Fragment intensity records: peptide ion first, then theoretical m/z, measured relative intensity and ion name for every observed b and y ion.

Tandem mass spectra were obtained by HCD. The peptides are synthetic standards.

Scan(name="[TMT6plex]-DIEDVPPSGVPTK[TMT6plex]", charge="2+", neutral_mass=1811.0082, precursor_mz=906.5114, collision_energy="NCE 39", mz=np.array([345.197,376.276,458.281,477.323,506.305,574.376,587.324,673.445,702.351,730.466,801.419,817.498,898.472,914.551,1011.604]), intensity=np.array([39.0,18.0,10.0,6.0,1.0,53.0,16.0,2.0,100.0,2.0,11.0,3.0,2.0,6.0,9.0]), ion=["b1","y1","b2","y2","y8++","y3","b3","y4","b4","y5","b5","y6","b6","y7","y8"])

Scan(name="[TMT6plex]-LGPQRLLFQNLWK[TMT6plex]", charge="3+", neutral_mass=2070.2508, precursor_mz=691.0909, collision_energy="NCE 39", mz=np.array([343.254,376.276,391.248,400.276,447.790,497.328,504.332,562.355,577.866,625.387,641.895,675.439,698.917,723.943,755.459,781.488,789.482,836.498,848.498,865.009,894.572,917.541,1007.656,1064.609,1154.725,1177.693,1282.783,1290.777,1396.826,1509.910,1695.990]), intensity=np.array([47.0,99.0,28.0,55.0,10.0,4.0,13.0,100.0,15.0,19.0,34.0,29.0,72.0,3.0,25.0,5.0,30.0,11.0,4.0,30.0,4.0,15.0,8.0,23.0,10.0,9.0,7.0,7.0,18.0,8.0,5.0]), ion=["b1","y1","b5++","b2","b6++","b3","b7++","y2","b8++","b4","b9++","y3","b10++","y9++","b11++","b5","y4","y11++","b12++","y12++","b6","y5","b7","y6","b8","y7","b9","y8","b10","b11","b12"])

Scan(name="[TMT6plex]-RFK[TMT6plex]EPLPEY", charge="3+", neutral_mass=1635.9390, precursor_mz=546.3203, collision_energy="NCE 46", mz=np.array([182.081,193.639,311.124,386.271,408.177,445.802,510.324,533.340,558.850,615.392]), intensity=np.array([56.0,15.0,10.0,40.0,38.0,21.0,62.0,43.0,100.0,30.0]), ion=["y1","b1++","y2","b1","y3","b3++","b4++","b2","b5++","b6++"])

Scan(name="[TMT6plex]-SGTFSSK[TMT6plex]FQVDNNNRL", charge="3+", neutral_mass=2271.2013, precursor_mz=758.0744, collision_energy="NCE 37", mz=np.array([288.203,317.202,374.224,402.246,475.271,516.289,577.335,622.340,630.332,650.869,709.372,714.898,738.910,745.359,764.432,782.426,796.404,821.946,825.942,844.427,878.967,899.476,935.989,950.000,972.486,978.510,993.010,1119.554]), intensity=np.array([3.6,14.3,7.1,7.1,17.9,7.1,35.7,14.3,100.0,25.0,14.3,46.4,3.6,17.9,21.4,7.1,3.6,71.4,7.1,10.7,7.1,3.6,7.1,3.6,10.7,10.7,14.3,14.3]), ion=["y2","b1","b2","y3","b3","y4","b7++","b4","y5","b8++","b5","b9++","y10++","y6","b10++","y11++","b6","b11++","y12++","y7","b12++","y13++","b13++","y14++","y8","y15++","b14++","y9"])

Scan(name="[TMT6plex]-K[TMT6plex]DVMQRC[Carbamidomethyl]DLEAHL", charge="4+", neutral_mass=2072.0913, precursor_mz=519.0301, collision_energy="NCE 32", mz=np.array([132.102,269.161,340.198,351.731,401.265,406.246,466.786,497.932,530.815,535.627,578.641,582.325,602.320,648.006,686.329,746.394,867.458,902.976]), intensity=np.array([4.7,12.5,6.2,15.6,4.7,1.6,4.7,29.7,3.1,9.4,89.1,3.1,100.0,4.7,1.6,3.1,14.1,7.8]), ion=["y1","y2","y3","b2++","b3++","b6+++","b4++","b8+++","b5++","b9+++","b10+++","y5","b11+++","b12+++","y11++","b8++","b10++","b11++"])

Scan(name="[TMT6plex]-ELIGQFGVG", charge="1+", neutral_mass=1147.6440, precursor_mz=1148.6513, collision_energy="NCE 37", mz=np.array([359.213,472.297,585.381,642.402,770.461,917.529,974.551,1073.619]), intensity=np.array([90.0,100.0,36.0,28.0,26.0,6.0,9.0,1.0]), ion=["b1","b2","b3","b4","b5","b6","b7","b8"])

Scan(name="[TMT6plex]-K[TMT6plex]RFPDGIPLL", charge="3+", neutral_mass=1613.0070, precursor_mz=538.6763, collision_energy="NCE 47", mz=np.array([132.102,245.186,294.218,342.239,372.268,445.802,455.323,494.329,551.842,580.353,587.428,636.895,685.421,743.529,1102.677,1159.699]), intensity=np.array([10.0,7.0,7.0,4.0,10.0,5.0,1.0,5.0,100.0,90.0,5.0,7.0,1.0,1.0,2.0,2.0]), ion=["y1","y2","b1++","y3","b2++","b3++","y4","b4++","b5++","b6++","b1","b7++","b8++","b2","b5","b6"])

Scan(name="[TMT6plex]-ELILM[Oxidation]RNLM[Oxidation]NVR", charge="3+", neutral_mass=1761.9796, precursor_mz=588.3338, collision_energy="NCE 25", mz=np.array([175.119,274.187,359.213,388.230,472.297,501.304,535.266,558.326,585.381,614.868,648.350,688.386,698.465,702.894,745.407,762.393,794.941]), intensity=np.array([89.5,21.1,18.4,13.2,26.3,21.1,18.4,100.0,52.6,18.4,15.8,36.8,36.8,23.7,55.3,29.0,97.4]), ion=["y1","y2","b1","y3","b2","b6++","y4","b7++","b3","b8++","y5","b9++","b4","y11++","b10++","y6","b11++"])

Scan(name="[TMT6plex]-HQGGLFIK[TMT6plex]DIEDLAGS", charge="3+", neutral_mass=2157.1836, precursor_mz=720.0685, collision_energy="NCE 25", mz=np.array([163.071,234.108,361.711,435.245,491.787,670.416,722.415,727.930,784.472,848.993,869.483,906.506,963.048,998.567,1027.078]), intensity=np.array([8.7,8.7,13.1,17.4,8.7,26.1,4.3,21.7,30.4,26.1,4.3,100.0,52.2,30.4,4.3]), ion=["y2","y3","b5++","b6++","b7++","b8++","b5","b9++","b10++","b11++","b6","b12++","b13++","b14++","b15++"])

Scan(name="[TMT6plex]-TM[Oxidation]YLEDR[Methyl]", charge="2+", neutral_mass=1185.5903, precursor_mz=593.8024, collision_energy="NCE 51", mz=np.array([189.135,304.162,331.218,433.204,478.253,546.288,641.317,709.352]), intensity=np.array([100.0,40.0,23.0,3.0,6.0,4.0,1.0,4.0]), ion=["y1","y2","b1","y3","b2","y4","b3","y5"])